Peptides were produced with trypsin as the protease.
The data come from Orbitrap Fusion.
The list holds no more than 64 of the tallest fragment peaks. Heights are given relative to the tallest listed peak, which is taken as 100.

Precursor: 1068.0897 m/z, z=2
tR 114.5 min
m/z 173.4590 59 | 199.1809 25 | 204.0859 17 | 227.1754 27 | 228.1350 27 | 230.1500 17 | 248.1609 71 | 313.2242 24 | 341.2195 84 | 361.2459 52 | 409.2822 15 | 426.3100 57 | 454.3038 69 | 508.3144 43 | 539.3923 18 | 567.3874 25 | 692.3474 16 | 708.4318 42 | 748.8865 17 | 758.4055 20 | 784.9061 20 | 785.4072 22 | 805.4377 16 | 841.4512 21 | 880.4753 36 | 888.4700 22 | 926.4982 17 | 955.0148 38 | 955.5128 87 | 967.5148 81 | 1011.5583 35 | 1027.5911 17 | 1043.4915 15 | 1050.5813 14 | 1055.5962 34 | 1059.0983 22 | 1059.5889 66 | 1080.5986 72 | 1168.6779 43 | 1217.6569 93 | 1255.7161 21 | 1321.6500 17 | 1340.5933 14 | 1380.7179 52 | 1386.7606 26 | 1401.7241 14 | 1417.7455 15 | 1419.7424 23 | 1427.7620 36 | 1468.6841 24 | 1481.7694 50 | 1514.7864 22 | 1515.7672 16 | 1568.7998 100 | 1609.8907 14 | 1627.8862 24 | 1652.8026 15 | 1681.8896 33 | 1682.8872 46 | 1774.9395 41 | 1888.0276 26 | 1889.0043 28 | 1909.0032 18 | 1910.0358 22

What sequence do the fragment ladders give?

The precursor at m/z 1068.0897 with charge 2+ has a neutral mass of 2134.165 Da.

y fragments, read from the C-terminus, starting with one water and one proton (19.018):
y2 248.1609: +229.1431 = tentatively K + T, order unknown
y3 361.2459: +113.0850 = L/I
y4 508.3144: +147.0685 = F
y6 708.4318: +200.1174 = tentatively L/I + S, or T + V, order unknown
y8 880.4753: +172.0435 = tentatively D + G, order unknown
y9 967.5148: +87.0395 = S
y10 1080.5986: +113.0838 = L/I
y11 1217.6569: +137.0583 = H
y12 1380.7179: +163.0610 = Y
y13 1481.7694: +101.0515 = T
y14 1568.7998: +87.0304 = S
y15 1681.8896: +113.0898 = L/I
y 1909.0032: +227.1136 = tentatively L/I + N, or Q + V, order unknown
Delta mass, final y ion to intact peptide (MH+): 226.17 = a gap consistent with L/I + L/I

With a proton (1.007) as the starting point, the b ladder from the N-terminus reads:
b2 227.1754: +226.1681 = a gap consistent with L/I + L/I
b 341.2195: +114.0441 = a gap consistent with N, or G + G
b 454.3038: +113.0843 = L/I
b 567.3874: +113.0836 = L/I
b 1055.5962: +488.2088 = a gap that this step does not resolve
b 1168.6779: +113.0817 = L/I
b 1255.7161: +87.0382 = S
b 1427.7620: +172.0459 = tentatively D + G, order unknown
b 1514.7864: +87.0244 = S
b 1627.8862: +113.0998 = L/I
b 1774.9395: +147.0533 = F
b 1888.0276: +113.0881 = L/I
From the final b ion to the full peptide (MH+, water subtracted): 229.13 = tentatively K + T, order unknown

What the steps support is [226.1681][114.0441]LLSTYHLS[172.0459]SLFL[229.1431]; they leave the rest open. Mass does not tell L from I, so L stands for either.

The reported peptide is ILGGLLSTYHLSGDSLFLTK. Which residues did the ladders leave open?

226.1681 = IL (calculated 226.168)
114.0441 = GG (calculated 114.043)
172.0459 = GD (calculated 172.048)
229.1431 = TK (calculated 229.143)
Peptide mass: 2134.167 Da (calculated).

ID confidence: 99%
Fragment ions: y14+ at 1568.7998; y11+ at 1217.6569; b4+ at 341.2195; y9+ at 967.5148; y10+ at 1080.5986; y2+ at 248.1609; b5+ at 454.3038; precursor-NH3++ at 1059.5889; a5+ at 426.3100; y3+ at 361.2459; y12+ at 1380.7179; y13+ at 1481.7694; y15+ isotope at 1682.8872; b11+ at 1168.6779; y4+ at 508.3144; y6+ at 708.4318; b17+ at 1774.9395; y18++ at 955.0148; y8+ at 880.4753; b14+ at 1427.7620; y19++ at 1011.5583; b10+ at 1055.5962; y15+ at 1681.8896; b18+ isotope at 1889.0043; b2+ at 227.1754; internal LGG at 228.1350; b18+ at 1888.0276; a2+ at 199.1809; b6+ at 567.3874; a4+ at 313.2242; b16+ at 1627.8862; y14++ isotope at 785.4072; precursor-H2O++ at 1059.0983; y18+ isotope at 1910.0358; b15+ at 1514.7864; y15++ at 841.4512; b12+ at 1255.7161; y14++ at 784.9061; y18+ at 1909.0032; a6+ at 539.3923; b15-H2O++ at 748.8865; a10+ at 1027.5911; y2-H2O+ at 230.1500; y17++ at 926.4982; b15+ isotope at 1515.7672; y7-H2O+ at 805.4377